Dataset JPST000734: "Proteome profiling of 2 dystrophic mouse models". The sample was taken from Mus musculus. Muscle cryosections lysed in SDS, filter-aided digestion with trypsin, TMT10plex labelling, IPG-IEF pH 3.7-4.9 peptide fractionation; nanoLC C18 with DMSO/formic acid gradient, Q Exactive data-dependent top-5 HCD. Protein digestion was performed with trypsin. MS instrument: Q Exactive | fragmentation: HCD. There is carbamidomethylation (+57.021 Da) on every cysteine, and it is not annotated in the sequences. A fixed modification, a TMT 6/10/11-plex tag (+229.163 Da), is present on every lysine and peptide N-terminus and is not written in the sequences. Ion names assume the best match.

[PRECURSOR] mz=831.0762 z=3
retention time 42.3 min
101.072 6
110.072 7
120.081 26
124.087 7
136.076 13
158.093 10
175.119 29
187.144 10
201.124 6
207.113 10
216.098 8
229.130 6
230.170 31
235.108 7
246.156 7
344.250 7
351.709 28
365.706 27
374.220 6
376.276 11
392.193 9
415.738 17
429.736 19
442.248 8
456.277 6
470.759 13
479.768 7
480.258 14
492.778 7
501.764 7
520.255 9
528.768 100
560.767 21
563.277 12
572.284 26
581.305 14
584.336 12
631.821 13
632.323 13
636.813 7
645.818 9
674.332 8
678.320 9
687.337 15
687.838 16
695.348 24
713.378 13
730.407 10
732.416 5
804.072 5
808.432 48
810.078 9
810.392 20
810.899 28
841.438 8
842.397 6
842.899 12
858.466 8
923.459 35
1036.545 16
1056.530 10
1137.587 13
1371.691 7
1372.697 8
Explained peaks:
y1 +R	175.119
y2 +A	246.156
y4 +AY	480.258
y5 +T	581.305
y6 +N	695.348
y7 +I	808.432
y8 +D	923.459
y9 +L	1036.545
y10 +T	1137.587
y12 +SF	1371.691
b4	730.407
b4^2	365.706
b5 +Q	858.466
b5^2	429.736
b7^2 +M[+15.9949]D	560.767
b12^2	842.397
y1-NH3	158.093
y2-NH3	229.130
y3-NH3	392.193
y6-NH3	678.320
b2-NH3	456.277
b3-NH3	584.336
b4-NH3	713.378
b5-NH3	841.438
b7-CH4SO	1056.530
int. SF-CO	207.113
int. SQ	216.098
int. SF	235.108
immonium Q	101.072
immonium F	120.081
immonium Y	136.076
tag ion	230.170
b12^2+i	842.899
y12+i	1372.697
Best hit: RSQEQM[+15.9949]DSFTLDINTAYAR
Posterior probability: 99%
Lower-ranked matches: none
PTMs: oxidation on M6
Elemental formula: C102[13C]4H168N29[15N]O37S
Monoisotopic mass: 2490.2012 Da
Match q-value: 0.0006
From protein: MICOS complex subunit Mic60 (Immt, Q8CAQ8)
Residues whose order the peaks leave open: R1-E4, M6-D7, S8-F9, A16-Y17